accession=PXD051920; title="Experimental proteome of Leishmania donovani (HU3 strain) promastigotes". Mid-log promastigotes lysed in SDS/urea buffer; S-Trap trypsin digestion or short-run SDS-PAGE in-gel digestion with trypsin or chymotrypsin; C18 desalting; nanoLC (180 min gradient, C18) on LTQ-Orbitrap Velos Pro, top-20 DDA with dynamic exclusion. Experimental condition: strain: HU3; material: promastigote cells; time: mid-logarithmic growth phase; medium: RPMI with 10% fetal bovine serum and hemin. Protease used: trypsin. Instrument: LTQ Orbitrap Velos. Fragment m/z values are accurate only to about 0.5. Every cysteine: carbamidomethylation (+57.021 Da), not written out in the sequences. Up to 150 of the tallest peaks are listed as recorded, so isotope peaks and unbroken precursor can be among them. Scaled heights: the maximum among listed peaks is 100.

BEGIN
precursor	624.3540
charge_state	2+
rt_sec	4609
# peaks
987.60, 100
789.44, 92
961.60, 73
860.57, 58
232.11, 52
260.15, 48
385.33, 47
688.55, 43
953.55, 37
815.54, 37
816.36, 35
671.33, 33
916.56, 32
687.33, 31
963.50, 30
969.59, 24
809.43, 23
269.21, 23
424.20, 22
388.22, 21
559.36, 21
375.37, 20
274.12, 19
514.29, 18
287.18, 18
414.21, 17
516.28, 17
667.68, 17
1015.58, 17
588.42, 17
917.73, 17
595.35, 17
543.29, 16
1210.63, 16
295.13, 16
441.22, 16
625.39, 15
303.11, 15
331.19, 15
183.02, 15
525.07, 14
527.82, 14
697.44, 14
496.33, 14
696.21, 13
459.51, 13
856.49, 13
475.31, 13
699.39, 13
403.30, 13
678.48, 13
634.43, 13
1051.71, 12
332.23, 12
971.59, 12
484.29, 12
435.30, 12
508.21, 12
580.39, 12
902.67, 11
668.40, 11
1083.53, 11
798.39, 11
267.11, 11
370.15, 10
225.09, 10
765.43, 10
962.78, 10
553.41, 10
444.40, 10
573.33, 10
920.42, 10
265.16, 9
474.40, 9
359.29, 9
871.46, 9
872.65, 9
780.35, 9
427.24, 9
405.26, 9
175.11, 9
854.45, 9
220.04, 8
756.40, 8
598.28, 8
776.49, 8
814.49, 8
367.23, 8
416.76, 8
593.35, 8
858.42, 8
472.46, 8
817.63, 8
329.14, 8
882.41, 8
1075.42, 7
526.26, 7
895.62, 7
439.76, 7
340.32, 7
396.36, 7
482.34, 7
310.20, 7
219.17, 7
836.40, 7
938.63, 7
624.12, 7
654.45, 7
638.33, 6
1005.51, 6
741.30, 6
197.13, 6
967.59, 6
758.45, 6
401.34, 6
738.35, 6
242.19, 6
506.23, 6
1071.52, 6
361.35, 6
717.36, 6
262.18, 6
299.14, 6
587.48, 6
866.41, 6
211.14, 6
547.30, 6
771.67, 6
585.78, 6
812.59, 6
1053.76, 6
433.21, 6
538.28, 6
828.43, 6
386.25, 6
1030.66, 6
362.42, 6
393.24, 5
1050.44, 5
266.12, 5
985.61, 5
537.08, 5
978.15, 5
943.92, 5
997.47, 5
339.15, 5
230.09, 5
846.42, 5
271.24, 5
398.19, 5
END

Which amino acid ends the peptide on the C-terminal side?
That is lysine (K).

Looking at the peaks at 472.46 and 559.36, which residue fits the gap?
The gap comes to 86.90. The residue that fits is serine (S), residue mass 87.03.

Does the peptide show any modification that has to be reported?
Negative.

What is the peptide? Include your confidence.
1) TGQTATESLVLK, probability 0.99

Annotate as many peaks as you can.
242.19: y2-H2O
260.15: y2
269.21: b3-H2O
287.18: b3
359.29: y3
370.15: b4-H2O
388.22: b4
441.22: b5-H2O
472.46: y4
543.29: b6-NH3
559.36: y5
671.33: b7-H2O
688.55: y6
758.45: b8-H2O
776.49: b8
789.44: y7
860.57: y8
871.46: b9-H2O
961.60: y9
962.78: y9 13C
1083.53: b11-H2O

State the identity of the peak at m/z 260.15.
m/z 260.15 is y2: the last 2 residues (LK), charge 1+.